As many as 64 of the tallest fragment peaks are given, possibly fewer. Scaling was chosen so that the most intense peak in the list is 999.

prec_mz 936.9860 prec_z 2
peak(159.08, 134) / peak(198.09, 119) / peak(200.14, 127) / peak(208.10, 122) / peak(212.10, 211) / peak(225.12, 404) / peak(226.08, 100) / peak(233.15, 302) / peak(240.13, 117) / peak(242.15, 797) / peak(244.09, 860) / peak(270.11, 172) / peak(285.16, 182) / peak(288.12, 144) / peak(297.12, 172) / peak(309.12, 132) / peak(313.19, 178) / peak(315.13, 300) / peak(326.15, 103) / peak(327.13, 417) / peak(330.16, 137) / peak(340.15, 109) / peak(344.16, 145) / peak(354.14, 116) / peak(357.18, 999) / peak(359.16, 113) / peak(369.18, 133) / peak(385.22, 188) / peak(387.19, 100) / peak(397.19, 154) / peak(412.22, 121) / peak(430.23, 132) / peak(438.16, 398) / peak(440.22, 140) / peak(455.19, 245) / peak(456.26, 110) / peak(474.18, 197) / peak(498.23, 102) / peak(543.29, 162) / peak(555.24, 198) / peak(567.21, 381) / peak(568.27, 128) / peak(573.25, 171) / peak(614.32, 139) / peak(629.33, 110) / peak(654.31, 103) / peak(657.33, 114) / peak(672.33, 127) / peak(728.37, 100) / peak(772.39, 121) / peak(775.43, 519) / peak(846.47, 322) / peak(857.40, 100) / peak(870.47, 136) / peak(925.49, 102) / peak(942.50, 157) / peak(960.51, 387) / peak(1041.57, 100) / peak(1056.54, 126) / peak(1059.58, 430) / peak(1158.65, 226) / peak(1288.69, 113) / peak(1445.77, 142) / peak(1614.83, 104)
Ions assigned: 225.12 -> b2-NH3; 233.15 -> y2; 242.15 -> b2; 244.09 -> int. DAG; 270.11 -> int. GTE-H2O; 285.16 -> int. VNA; 288.12 -> int. GTE; 313.19 -> int. VVN; 315.13 -> int. QDA; 330.16 -> int. TEV; 340.15 -> b3-NH3; 357.18 -> b3; 359.16 -> int. AGTE; 385.22 -> int. NAKA; 387.19 -> int. GTEV; 430.23 -> y5-H2O; 568.27 -> b6-H2O; 629.33 -> y8-H2O; 775.43 -> y9; 846.47 -> y10; 942.50 -> y11-H2O; 960.51 -> y11; 1041.57 -> y12-H2O; 1059.58 -> y12; 1158.65 -> y13; 1445.77 -> y16
Putative peptide: IQDAGTEVVNAKAGAGSATL (probable)
Chemical formula: C78H133N23O30
Theoretical neutral mass: 1871.9589 Da
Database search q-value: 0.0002
Source protein: Malate dehydrogenase, mitochondrial (mdh-2, O02640)
Location: 234-253
Species: Caenorhabditis elegans
Precursor neutral mass: 1871.957 Da
Termini: one end was not made by the enzyme
Order taken from the database: I1-Q2, G5-E7, K12-A18, T19-L20

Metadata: The specimen is from Caenorhabditis elegans. Experimental condition: strain: syp-4::ha(ie29); gfp::cosa-1(meIs8); genotype: HA-tagged SYP-4, GFP-tagged COSA-1; material: meiotic nuclei from germline; time: young adult (48 hours after L1); medium: peptone-enriched nematode growth medium with E. coli OP50; treatment: bait: anti-HA antibody (SYP-4::HA); extract: anti-HA immunoprecipitation, in-gel digestion. Digestion was done with chymotrypsin.